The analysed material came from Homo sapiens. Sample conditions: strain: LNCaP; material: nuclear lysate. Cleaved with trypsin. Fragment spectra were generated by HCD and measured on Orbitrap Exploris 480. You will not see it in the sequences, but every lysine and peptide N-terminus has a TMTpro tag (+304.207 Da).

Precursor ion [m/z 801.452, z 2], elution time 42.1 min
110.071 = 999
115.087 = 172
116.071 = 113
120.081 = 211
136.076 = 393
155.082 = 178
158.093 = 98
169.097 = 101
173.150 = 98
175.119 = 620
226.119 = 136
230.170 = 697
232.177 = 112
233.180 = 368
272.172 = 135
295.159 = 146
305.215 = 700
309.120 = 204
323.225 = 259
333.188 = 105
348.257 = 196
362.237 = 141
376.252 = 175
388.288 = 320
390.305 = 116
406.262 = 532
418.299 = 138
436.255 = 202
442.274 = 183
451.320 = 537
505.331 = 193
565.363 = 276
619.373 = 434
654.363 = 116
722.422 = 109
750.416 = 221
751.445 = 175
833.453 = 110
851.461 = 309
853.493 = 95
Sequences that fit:
1. TVNMTWNK 99%
Theoretical neutral mass: 1600.8892 Da; Share of listed intensity explained: 35%; Bonds covered: 7 of 7; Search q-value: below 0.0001; Protein: Utrophin (UTRN, P46939); Residues: 2166-2173; Protein's organism: Homo sapiens; Neutral mass: 1600.889 Da; Residues the ladder does not order: none
Peak labels: [(305.215, "intact tag"), (406.262, "b1"), (451.320, "y1"), (505.331, "b2"), (565.363, "y2"), (619.373, "b3"), (722.422, "a4"), (750.416, "b4"), (751.445, "y3"), (833.453, "b5-H2O"), (851.461, "b5")]